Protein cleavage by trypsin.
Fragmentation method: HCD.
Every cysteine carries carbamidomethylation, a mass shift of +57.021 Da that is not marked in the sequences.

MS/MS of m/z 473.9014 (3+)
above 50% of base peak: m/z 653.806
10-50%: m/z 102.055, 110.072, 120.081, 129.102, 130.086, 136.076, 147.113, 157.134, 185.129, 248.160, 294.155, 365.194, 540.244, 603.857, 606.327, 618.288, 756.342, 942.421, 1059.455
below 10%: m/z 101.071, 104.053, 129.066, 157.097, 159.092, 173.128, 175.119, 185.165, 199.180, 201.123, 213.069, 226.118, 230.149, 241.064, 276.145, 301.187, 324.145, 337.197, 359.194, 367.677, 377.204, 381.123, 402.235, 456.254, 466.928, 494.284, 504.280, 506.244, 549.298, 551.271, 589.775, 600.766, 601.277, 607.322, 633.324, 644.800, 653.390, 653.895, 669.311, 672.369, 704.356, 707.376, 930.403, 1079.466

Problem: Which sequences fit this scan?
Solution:
1. IAGVHWSYEETK - almost certain

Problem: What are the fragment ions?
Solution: 147.113 (y1) | 248.160 (y2) | 377.204 (y3) | 506.244 (y4) | 669.311 (y5) | 756.342 (y6) | 942.421 (y7) | 540.244 (y8^2) | 589.775 (y9^2) | 618.288 (y10^2) | 653.806 (y11^2) | 185.129 (b2) | 129.102 (y1-H2O) | 130.086 (y1-NH3) | 230.149 (y2-H2O) | 359.194 (y3-H2O) | 644.800 (y11-H2O^2) | 157.134 (a2) | 101.071 (internal AG-CO) | 129.066 (internal AG) | 157.097 (internal GV) | 294.155 (internal GVH) | 324.145 (internal HW) | 365.194 (internal AGVH) | 102.055 (immonium E) | 110.072 (immonium H) | 136.076 (immonium Y) | 159.092 (immonium W)